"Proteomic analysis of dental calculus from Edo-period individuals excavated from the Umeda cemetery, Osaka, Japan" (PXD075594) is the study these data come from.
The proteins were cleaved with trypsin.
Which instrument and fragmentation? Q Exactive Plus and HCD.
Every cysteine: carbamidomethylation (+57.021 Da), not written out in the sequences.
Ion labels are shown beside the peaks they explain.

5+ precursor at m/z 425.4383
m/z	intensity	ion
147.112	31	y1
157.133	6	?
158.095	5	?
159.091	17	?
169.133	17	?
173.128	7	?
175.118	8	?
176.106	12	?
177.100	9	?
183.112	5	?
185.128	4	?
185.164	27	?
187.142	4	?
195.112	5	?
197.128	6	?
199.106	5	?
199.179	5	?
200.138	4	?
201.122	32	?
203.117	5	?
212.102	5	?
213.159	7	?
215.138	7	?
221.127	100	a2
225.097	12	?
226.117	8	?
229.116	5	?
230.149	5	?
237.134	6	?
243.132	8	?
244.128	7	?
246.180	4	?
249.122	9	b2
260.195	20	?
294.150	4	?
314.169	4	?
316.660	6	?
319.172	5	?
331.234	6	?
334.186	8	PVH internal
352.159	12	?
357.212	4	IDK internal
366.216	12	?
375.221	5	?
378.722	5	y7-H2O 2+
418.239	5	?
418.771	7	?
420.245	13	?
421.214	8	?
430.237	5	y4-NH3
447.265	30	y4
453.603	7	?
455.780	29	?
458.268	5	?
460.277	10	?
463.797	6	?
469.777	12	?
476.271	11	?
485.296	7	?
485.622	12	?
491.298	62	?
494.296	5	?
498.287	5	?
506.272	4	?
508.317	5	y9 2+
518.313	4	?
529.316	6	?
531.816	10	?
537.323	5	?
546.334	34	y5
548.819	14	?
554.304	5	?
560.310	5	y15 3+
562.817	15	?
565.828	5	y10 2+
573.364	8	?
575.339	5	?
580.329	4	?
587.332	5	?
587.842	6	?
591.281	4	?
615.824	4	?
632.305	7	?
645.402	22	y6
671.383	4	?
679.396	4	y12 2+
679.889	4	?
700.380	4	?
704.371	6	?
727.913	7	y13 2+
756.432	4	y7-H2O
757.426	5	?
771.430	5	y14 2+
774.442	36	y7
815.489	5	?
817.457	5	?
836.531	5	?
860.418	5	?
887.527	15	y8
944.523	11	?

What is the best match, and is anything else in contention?
TFPVHSPNIDKIEVVSRGK
Reliability: 99%

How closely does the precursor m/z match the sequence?
Calculation gives m/z 425.4380, hence an error of +0.8 ppm.

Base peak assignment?
The peak at m/z 221.127 is the ion a2, which here means the first 2 residues (TF), charge 1+, minus CO.

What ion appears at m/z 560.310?
m/z 560.310, ion y15 3+, the last 15 residues (HSPNIDKIEVVSRGK), charge 3+.